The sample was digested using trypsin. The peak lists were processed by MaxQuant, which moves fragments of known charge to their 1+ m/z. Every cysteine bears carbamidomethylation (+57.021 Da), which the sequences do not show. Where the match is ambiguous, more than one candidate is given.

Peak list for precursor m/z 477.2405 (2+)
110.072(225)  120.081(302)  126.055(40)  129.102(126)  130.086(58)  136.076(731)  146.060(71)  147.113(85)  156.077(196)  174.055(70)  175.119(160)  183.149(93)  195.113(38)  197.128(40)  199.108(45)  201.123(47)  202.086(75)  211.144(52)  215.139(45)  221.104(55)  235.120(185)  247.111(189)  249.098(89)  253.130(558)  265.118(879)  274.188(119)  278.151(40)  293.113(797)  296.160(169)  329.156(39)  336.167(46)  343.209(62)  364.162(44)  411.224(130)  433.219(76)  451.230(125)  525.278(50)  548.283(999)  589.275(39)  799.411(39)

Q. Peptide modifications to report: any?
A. No, nothing to report.

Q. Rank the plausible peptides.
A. YEIPPTPH (99%)

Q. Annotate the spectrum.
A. 548.283: y5, 265.118: a2, 293.113: b2, 136.076: imm Y, 253.130: y2, 110.072: imm H, 156.077: y1, 235.120: y2-H2O, 296.160: internal-PPT, 451.230: y4, 183.149: internal-IP-CO, 433.219: y4-H2O, 211.144: internal-IP, 336.167: y3-H2O, 199.108: internal-PT, 278.151: internal-PPT-H2O, 195.113: internal-PP

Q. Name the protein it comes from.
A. Cell division cycle and apoptosis regulator protein 1 (LOC118268117, A0A9R0D306, Spodoptera frugiperda), residues 688 to 695 (not unique: other genes encoding it, 2).

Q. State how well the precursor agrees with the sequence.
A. Calc. m/z 477.2400, error +1.1 ppm.

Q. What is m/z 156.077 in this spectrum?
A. m/z 156.077, ion y1, the last residue (H), charge 1+.